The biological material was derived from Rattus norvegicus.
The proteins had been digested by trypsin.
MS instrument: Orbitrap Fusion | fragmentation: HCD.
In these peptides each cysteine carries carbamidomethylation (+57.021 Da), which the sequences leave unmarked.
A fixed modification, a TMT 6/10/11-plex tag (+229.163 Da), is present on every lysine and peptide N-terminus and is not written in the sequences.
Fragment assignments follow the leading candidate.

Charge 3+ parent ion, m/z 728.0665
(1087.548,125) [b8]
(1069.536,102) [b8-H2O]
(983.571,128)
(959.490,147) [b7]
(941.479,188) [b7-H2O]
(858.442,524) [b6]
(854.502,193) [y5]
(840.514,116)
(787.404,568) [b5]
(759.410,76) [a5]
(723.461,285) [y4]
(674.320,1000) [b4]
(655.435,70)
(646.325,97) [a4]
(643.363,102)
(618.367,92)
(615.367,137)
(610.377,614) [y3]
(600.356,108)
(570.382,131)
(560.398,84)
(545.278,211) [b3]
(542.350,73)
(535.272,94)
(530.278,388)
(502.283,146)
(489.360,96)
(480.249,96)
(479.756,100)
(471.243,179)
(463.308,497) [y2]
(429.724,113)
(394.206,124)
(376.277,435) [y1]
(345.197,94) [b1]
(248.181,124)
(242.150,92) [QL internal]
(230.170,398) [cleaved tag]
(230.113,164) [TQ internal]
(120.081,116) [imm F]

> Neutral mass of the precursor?
Applying (m/z − 1.00728) × 3 yields 2181.178 Da.

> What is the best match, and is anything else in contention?
DAEELATQLQMLFSK (high)